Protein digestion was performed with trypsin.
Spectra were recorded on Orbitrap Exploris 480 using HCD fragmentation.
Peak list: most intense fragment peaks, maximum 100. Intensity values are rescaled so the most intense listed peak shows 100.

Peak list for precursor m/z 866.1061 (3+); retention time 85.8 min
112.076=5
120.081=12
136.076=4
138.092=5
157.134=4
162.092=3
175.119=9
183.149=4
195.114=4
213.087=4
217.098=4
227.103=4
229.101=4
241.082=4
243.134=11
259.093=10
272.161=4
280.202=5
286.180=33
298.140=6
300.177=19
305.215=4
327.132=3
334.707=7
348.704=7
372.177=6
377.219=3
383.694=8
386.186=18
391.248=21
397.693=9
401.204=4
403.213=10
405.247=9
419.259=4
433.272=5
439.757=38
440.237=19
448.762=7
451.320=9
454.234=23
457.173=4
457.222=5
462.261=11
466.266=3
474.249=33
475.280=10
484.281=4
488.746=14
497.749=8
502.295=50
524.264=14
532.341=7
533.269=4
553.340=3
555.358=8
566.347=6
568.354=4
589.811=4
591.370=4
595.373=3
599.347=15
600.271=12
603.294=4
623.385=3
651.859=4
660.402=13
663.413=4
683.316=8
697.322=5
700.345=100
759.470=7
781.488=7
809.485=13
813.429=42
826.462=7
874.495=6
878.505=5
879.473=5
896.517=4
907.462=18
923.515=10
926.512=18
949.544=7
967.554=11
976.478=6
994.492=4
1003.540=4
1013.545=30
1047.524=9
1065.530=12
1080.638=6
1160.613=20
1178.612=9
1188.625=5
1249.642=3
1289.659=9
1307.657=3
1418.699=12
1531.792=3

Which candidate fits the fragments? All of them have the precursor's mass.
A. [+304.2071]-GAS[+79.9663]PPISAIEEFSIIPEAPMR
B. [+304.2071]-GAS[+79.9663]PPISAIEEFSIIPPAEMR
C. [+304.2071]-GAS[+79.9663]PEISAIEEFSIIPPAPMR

A, i.e. [+304.2071]-GAS[+79.9663]PPISAIEEFSIIPEAPMR. Matching b and y ions: 20 for A, 18 for B and 6 for C.

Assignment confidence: firm, 99%
Peaks accounted for: 175.119: y1 +R, 403.213: y3 +PM, 474.249: y4 +A, 603.294: y5 +E, 700.345: y6 +P, 813.429: y7 +I, 926.512: y8 +I, 1013.545: y9 +S, 1160.613: y10 +F, 1289.659: y11 +E, 1418.699: y12 +E, 1531.792: y13 +I, 433.272: b2 +[+304.2071]-GA, 600.271: b3 +S[+79.9663], 697.322: b4 +P, 907.462: b6 +PI, 994.492: b7 +S, 1065.530: b8 +A, 1178.612: b9 +I, 1307.657: b10 +E, 386.186: y3-17, 457.222: y4-17, 683.316: y6-17, 502.295: b3-98, 599.347: b4-98, 809.485: b6-98, 896.517: b7-98, 976.478: b7-18, 967.554: b8-98, 1047.524: b8-18, 1080.638: b9-98, 195.114: int(PP), 227.103: int(PE), 229.101: int(PM), 241.082: int(EE-18), 243.134: int(IE), 259.093: int(EE), 272.161: int(ISA), 298.140: int(PEA), 372.177: int(IEE), 401.204: int(SAIE), 466.266: int(PPISA), 120.081: F immonium, 305.215: whole tag